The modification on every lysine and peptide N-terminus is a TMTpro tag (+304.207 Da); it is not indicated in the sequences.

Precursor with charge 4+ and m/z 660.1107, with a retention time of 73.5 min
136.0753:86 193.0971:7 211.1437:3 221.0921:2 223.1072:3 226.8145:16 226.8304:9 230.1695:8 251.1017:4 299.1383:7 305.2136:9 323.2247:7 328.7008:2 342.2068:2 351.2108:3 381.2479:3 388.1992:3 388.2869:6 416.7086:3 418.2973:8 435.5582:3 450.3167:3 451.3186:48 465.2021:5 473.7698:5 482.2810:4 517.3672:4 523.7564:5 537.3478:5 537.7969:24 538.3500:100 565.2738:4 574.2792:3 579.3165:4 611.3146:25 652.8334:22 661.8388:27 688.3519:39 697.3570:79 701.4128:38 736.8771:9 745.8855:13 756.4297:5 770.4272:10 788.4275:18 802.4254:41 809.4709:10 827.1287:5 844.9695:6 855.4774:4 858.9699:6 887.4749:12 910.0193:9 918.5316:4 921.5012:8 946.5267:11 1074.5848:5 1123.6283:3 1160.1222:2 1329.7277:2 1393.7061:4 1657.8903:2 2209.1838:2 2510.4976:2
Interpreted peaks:
451.3186 → y1
538.3500 → y2
701.4128 → y3
351.2108 → y3 2+
921.5012 → y5
418.2973 → b1
517.3672 → b2
809.4709 → b4
946.5267 → b5
473.7698 → b5 2+
1074.5848 → b6
537.7969 → b6 2+
611.3146 → b7 2+
661.8388 → b8 2+
1393.7061 → b9
697.3570 → b9 2+
745.8855 → b10 2+
802.4254 → b11 2+
858.9699 → b12 2+
887.4749 → b13 2+
342.2068 → y3-H2O 2+
652.8334 → b8-H2O 2+
688.3519 → b9-H2O 2+
736.8771 → b10-H2O 2+
918.5316 → a5
193.0971 → int(GY-CO)
211.1437 → int(PL)
221.0921 → int(GY)
223.1072 → int(YS-CO)
251.1017 → int(YS)
381.2479 → int(PLIG)
136.0753 → immonium Y
305.2136 → cleaved tag
Proposed sequence: LVEYHQM(+15.99)TAPLIGYYSK 99%
PTMs: oxidation on M7 | Calculated monoisotopic mass: 2636.4169 Da | Backbone bonds with an ion: 15 of 16 | Order not fixed by the main ion series: E3-Y4

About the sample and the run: Proteins were subjected to digestion with trypsin. Measurements were performed with Orbitrap Fusion Lumos as the instrument.